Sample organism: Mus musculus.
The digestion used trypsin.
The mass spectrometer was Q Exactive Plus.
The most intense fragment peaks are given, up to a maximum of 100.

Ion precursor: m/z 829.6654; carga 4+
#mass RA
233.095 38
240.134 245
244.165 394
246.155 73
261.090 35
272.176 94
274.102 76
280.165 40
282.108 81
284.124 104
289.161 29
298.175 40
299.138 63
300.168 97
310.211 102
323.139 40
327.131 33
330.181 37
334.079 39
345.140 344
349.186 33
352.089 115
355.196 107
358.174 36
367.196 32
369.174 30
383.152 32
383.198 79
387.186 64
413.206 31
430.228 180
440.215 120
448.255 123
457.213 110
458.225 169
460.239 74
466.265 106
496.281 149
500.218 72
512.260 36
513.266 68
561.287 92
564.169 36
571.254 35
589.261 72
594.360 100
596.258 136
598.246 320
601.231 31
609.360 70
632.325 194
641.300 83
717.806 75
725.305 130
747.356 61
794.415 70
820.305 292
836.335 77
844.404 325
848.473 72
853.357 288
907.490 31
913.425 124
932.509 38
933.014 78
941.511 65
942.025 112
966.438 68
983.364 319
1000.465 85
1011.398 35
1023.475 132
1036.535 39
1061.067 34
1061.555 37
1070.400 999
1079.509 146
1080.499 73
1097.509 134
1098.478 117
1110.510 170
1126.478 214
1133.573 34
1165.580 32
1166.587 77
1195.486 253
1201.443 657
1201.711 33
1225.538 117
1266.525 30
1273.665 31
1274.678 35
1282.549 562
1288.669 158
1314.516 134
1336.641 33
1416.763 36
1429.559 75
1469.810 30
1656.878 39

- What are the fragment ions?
  240.134: int. PAA, 244.165: y2+, 280.165: int. PTV-H2O, 284.124: b3+, 298.175: int. PTV, 310.211: int. PVL, 334.079: int. PSS(ph)-H2O, 352.089: int. PSS(ph), 355.196: y3-H2O+, 367.196: int. PAPT, 383.198: b4+, 457.213: y9-H3PO4++, 460.239: y4+, 466.265: int. PAPTV, 496.281: b5+, 561.287: y5+, 564.169: int. PSS(ph)PD, 598.246: y11++, 609.360: b6+, 632.325: y6+, 717.806: y14++, 747.356: y7+, 844.404: y8+, 913.425: y9-H3PO4+, 932.509: b18-H2O++, 933.014: b18-H2O++ isotope, 941.511: b18++, 1000.465: y10-H3PO4+, 1011.398: y9+, 1061.067: b21++, 1097.509: y11-H3PO4+, 1195.486: y11+, 1266.525: y12+, 1288.669: b12+, 1336.641: y14-H3PO4+, 1416.763: b13+

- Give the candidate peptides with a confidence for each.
  ADPVLLNNHSNLKPAPTVPAAPSS(ph)PDATSEPK
How sure: 98%

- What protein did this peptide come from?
  Cell cycle exit and neuronal differentiation protein 1 (Cend1, Q9JKC6), residues 67 to 98.

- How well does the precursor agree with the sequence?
  The m/z calculates to 829.6619, so the error is +4.2 ppm.

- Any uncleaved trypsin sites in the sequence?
  Count: 0.